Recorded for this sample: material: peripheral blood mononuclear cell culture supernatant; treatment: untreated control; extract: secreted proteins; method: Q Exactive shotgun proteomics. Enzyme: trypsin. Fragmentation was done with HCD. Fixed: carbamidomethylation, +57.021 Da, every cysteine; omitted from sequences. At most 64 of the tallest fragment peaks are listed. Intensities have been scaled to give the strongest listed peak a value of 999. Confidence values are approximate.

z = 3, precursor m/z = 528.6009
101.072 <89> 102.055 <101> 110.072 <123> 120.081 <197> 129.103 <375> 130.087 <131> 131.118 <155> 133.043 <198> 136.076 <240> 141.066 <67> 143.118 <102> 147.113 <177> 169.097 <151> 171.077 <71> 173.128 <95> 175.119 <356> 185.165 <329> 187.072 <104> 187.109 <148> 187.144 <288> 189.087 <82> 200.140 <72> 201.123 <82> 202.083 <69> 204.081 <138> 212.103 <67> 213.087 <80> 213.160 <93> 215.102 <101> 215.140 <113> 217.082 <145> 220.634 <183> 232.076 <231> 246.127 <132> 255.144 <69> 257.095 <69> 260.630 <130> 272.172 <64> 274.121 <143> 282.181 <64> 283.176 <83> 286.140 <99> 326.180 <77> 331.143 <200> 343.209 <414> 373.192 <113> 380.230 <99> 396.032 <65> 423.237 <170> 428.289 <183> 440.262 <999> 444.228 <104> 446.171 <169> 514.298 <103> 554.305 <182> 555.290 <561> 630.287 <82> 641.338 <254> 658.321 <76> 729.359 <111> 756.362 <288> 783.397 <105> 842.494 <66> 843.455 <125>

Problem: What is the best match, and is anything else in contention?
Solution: LVCAVDAVDSNPPAR, probability 0.99

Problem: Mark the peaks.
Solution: y1 +R (175.119), y3 +PA (343.209), y4 +P (440.262), y4++ (220.634), y5 +N (554.305), y6 +S (641.338), y7 +D (756.362), b2 +LV (213.160), b3 +C (373.192), b4 +A (444.228), b6 +VD (658.321), b7 +A (729.359), y3-NH3 (326.180), y4-NH3 (423.237), a2 (185.165), AVD internal (286.140), VCA internal (331.143), CAVD internal (446.171), Imm-C(cam) (133.043)

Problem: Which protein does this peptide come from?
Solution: Sialic acid-binding Ig-like lectin 9 (SIGLEC9, Q9Y336), residues 270 to 284.

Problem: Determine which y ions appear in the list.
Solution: y1, y3, y4, y5, y6 and y7.